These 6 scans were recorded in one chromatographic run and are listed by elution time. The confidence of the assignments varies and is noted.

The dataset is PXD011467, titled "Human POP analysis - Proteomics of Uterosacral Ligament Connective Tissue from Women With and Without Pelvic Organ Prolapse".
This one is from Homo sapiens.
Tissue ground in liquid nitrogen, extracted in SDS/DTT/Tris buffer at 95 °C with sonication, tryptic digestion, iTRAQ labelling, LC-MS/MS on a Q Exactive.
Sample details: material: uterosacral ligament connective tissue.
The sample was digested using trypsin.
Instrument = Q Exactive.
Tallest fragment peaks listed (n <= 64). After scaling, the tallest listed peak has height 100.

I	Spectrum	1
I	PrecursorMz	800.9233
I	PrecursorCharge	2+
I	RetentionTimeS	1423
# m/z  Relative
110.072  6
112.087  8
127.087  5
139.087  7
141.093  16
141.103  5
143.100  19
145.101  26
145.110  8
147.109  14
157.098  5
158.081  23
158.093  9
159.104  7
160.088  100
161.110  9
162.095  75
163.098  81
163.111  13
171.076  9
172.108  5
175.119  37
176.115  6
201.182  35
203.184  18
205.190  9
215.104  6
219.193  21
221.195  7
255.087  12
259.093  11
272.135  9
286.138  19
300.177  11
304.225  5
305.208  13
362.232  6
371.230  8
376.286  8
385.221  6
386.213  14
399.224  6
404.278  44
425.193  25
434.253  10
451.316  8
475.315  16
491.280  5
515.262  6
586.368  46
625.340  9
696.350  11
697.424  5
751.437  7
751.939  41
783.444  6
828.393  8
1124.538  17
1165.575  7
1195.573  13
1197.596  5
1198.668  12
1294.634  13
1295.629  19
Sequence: [+304.2054]-VAPAQPSEEGPGR picked at isotope +2
Assignment confidence: 0.99
Alternatives: none
PTMs: an iTRAQ 8-plex tag on the N-terminus; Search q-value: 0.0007; Neutral mass: 1599.832 Da (M+2 peak)
Fragment annotation: 404.278 -> b1, 175.119 -> y1, 1124.538 -> y11, 475.315 -> b2, 386.213 -> y4, 1195.573 -> y12, 158.093 -> y1-NH3, 376.286 -> a1, 828.393 -> y8, 112.087 -> immonium R-NH3, 515.262 -> y5

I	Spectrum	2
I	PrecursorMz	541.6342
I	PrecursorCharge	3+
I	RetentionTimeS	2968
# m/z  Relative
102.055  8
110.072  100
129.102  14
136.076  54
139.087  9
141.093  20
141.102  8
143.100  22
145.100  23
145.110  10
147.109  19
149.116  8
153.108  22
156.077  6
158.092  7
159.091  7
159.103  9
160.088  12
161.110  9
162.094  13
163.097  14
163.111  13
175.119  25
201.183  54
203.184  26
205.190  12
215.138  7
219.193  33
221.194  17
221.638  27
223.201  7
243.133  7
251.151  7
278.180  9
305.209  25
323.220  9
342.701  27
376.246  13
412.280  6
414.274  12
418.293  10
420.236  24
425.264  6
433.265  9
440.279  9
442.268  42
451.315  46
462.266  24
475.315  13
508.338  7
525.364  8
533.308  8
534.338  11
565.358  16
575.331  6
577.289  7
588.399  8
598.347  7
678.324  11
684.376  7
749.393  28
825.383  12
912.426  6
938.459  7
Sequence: [+304.2054]-HIEIFTDLSSR picked at isotope +1
Assignment confidence: 0.98
Alternatives: none
PTMs: an iTRAQ 8-plex tag on the N-terminus; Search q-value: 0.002; Neutral mass: 1621.881 Da (M+1 peak)
Fragment annotation: 110.072 -> immonium H, 442.268 -> b1, 221.638 -> b1++, 342.701 -> b3++, 305.209 -> whole tag, 175.119 -> y1, 462.266 -> y4, 414.274 -> a1, 278.180 -> b2++, 102.055 -> immonium E, 158.092 -> y1-NH3, 577.289 -> y5

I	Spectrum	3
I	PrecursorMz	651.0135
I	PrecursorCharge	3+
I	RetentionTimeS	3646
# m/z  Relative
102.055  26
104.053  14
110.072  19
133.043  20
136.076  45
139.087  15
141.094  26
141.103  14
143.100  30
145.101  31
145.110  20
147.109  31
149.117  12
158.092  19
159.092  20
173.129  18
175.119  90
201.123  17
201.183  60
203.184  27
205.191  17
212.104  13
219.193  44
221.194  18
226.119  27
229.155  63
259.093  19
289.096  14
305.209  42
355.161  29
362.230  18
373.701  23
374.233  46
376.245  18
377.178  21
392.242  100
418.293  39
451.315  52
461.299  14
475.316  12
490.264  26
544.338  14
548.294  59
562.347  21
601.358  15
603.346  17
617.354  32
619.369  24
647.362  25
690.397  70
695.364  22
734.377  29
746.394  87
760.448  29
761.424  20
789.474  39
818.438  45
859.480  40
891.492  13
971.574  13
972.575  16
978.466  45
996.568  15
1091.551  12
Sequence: [+304.2054]-SPQELLC[+57.0215]GASLISDR picked at isotope +1
Assignment confidence: 0.99
Alternatives: none
PTMs: an iTRAQ 8-plex tag on the N-terminus and carbamidomethylation on C7; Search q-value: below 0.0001; Neutral mass: 1950.019 Da (M+1 peak)
Fragment annotation: 392.242 -> b1, 175.119 -> y1, 746.394 -> b4, 978.466 -> y9, 818.438 -> y8, 859.480 -> b5, 617.354 -> b3, 355.161 -> internal-PQE, 102.055 -> immonium E, 490.264 -> y4, 377.178 -> y3, 761.424 -> y7, 133.043 -> immonium C(cam), 158.092 -> y1-NH3, 603.346 -> y5, 972.575 -> b6, 461.299 -> a2, 289.096 -> internal-C[+57.0215]GA, 1091.551 -> y10

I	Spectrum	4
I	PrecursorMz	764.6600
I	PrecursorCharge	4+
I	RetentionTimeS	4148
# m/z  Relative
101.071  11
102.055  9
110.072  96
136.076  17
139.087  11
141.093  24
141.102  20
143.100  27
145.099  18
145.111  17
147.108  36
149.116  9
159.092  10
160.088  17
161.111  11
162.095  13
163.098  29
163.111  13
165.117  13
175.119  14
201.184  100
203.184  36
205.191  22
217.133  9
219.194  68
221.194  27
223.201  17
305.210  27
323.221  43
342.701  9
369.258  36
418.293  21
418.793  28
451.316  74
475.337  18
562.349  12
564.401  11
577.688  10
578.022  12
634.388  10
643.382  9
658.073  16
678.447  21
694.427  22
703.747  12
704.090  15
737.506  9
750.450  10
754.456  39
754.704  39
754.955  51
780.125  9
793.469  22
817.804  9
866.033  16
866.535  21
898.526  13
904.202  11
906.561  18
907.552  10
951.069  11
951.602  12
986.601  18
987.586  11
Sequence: no peptide assigned
Neutral mass: 3054.611 Da

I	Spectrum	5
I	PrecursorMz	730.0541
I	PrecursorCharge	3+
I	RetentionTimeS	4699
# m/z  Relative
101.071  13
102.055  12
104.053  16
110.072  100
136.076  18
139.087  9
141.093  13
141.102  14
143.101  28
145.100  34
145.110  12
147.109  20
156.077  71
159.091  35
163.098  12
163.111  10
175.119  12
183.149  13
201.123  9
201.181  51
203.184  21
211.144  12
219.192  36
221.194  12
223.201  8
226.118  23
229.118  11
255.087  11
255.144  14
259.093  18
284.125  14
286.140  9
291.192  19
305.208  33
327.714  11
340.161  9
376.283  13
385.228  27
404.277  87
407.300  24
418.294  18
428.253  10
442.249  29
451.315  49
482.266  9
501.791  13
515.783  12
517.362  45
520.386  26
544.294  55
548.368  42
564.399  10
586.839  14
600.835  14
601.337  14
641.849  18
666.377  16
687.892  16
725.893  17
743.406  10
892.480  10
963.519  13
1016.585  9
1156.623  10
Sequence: [+304.2054]-MNTLQAIWMMDPK[+304.2054] picked at isotope +1
Assignment confidence: 0.35
Alternatives: none
Neutral mass: 2187.140 Da (M+1 peak)
Fragment annotation: 451.315 -> y1, 548.368 -> y2, 159.091 -> immonium W, 104.053 -> immonium M, 101.071 -> immonium Q, 963.519 -> b6, 892.480 -> b5

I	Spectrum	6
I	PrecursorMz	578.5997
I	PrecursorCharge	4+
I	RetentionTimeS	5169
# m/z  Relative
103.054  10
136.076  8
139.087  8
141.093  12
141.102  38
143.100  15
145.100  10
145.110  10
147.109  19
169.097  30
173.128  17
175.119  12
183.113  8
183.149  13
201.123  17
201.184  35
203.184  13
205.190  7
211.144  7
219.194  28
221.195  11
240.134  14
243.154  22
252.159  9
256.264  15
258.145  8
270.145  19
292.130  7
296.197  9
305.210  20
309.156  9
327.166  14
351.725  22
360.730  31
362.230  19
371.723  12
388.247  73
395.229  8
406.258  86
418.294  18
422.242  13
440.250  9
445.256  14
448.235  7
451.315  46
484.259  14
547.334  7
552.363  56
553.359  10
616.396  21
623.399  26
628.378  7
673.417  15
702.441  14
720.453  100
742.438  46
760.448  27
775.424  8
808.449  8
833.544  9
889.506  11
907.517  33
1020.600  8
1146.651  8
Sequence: [+304.2054]-TPIGSFLGSLSLLPATK[+304.2054] picked at isotope +1
Assignment confidence: 0.99
Alternatives: none
PTMs: an iTRAQ 8-plex tag on the N-terminus and an iTRAQ 8-plex tag on K17; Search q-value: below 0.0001; Neutral mass: 2310.370 Da (M+1 peak)
Fragment annotation: 720.453 -> y4, 406.258 -> b1, 552.363 -> y2, 742.438 -> b5-H2O, 451.315 -> y1, 141.102 -> internal-PA-CO, 907.517 -> b6, 360.730 -> y4++, 169.097 -> internal-PA, 760.448 -> b5, 623.399 -> y3, 351.725 -> y4-H2O++, 616.396 -> b3, 305.210 -> whole tag, 270.145 -> internal-PAT, 201.123 -> internal-SL, 173.128 -> internal-SL-CO, 673.417 -> b4, 702.441 -> y11++, 240.134 -> internal-IGS-H2O, 183.149 -> internal-PI-CO, 889.506 -> b6-H2O, 833.544 -> y5, 1146.651 -> b9-H2O, 1020.600 -> b7, 183.113 -> internal-SL-H2O, 258.145 -> internal-IGS, 211.144 -> internal-PI, 292.130 -> internal-GSF